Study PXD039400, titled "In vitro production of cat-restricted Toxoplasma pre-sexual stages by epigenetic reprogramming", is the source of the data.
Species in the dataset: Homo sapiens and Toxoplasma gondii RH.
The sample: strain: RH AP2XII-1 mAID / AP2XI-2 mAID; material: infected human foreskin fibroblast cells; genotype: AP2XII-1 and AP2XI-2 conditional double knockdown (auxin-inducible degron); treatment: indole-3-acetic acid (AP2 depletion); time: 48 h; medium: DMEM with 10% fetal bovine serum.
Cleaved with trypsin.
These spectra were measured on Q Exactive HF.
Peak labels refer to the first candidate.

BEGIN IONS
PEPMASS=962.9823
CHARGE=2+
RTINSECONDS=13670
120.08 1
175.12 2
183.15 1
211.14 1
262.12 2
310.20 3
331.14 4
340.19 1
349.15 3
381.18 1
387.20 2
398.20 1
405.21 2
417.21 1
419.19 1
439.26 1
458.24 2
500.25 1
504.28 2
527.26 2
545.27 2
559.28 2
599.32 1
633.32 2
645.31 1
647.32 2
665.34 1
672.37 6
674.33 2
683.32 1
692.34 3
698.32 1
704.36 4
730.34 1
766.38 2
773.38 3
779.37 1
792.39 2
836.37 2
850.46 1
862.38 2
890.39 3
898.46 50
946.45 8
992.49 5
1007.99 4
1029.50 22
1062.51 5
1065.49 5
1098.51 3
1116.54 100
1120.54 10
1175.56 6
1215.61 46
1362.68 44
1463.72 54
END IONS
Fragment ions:
imm F	120.08
y1	175.12
b2	262.12
b3-18	331.14
internal PEL	340.19
b3	349.15
y3	387.20
y4	458.24
b5-18	545.27
y5	559.28
y6	672.37
b6-18	692.34
b7-17	792.39
y8	898.46
y9	1029.50
y10	1116.54
y11	1215.61
y12	1362.68
y13	1463.72
Sequences that fit:
* FNSLTFVSMPELTAPDR: 99%
Chemical formula: C86H133N21O27S; Monoisotopic mass: 1923.9400 Da; Mass error: +5.2 ppm; Cleavages seen: 13 of 16; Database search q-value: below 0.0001; Measured neutral mass: 1923.950 Da